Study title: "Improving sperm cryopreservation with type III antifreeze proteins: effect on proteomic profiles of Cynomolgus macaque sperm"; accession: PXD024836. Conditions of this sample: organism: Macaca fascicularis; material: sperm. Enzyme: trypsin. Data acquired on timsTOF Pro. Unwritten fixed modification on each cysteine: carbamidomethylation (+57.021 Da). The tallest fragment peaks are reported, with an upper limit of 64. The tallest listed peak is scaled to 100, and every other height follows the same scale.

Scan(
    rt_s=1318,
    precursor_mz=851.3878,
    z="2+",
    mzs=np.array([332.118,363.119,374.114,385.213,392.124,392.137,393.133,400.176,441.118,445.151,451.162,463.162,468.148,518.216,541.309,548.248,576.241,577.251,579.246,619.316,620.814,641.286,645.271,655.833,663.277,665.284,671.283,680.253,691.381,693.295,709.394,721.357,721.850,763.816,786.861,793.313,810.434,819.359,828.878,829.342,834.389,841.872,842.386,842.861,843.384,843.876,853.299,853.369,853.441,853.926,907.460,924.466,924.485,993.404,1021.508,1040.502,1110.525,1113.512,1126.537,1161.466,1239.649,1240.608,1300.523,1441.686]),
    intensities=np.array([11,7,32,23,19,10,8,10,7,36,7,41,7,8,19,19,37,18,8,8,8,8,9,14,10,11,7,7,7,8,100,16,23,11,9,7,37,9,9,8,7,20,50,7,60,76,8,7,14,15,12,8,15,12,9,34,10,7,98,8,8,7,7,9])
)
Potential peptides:
  EMMALSDNTPAGVTHK (prob. 0.99)
Mods: none
Share of listed intensity explained: 54%
Backbone bonds with an ion: 11 of 15
Observed mass: 1700.761 Da
Interpreted peaks: 385.21 = y3, 541.31 = y5, 709.39 = y7, 810.43 = y8, 924.49 = y9, 1126.54 = y11, 1239.65 = y12, 655.83 = y13^2, 1441.69 = y14, 721.36 = y14^2, 786.86 = y15^2, 392.14 = b3, 463.16 = b4, 576.24 = b5, 663.28 = b6, 993.40 = b9, 1161.47 = b11, 691.38 = y7-H2O, 907.46 = y9-NH3, 1021.51 = y10-H2O, 374.11 = b3-H2O, 445.15 = b4-H2O, 645.27 = b6-H2O, 1300.52 = b13-NH3, 842.39 = precursor-H2O^2